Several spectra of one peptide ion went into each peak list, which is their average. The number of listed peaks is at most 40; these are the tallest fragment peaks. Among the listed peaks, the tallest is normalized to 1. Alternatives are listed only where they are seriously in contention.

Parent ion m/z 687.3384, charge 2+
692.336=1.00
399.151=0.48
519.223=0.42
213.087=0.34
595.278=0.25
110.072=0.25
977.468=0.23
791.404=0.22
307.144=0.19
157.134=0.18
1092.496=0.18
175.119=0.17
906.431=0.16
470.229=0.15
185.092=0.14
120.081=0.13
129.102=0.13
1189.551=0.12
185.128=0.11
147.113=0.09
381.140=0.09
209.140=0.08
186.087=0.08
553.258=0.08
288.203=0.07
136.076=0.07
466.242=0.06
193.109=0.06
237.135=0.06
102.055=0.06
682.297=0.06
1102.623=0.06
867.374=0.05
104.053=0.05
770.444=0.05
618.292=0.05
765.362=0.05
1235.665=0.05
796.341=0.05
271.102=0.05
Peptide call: IAPDADVPEQYR (confident, 99%)
Modified residues: none
Calculated mass: 1372.6623 Da
Explained intensity: 61%
Bonds covered: 9 of 11
Order not fixed by the main ion series: I1-A2, Q10-Y11
Marked peaks:
ion	m/z
immonium E	102.055
immonium Y	136.076
a2	157.134
y1	175.119
internal PD-CO	185.092
b2	185.128
internal PD	213.087
internal PDAD	399.151
y3	466.242
y4	595.278
y5	692.336
y6	791.404
y7	906.431
y8	977.468
y9	1092.496
y10	1189.551

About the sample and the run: The sample was sourced from Escherichia coli. The fragmentation method was HCD.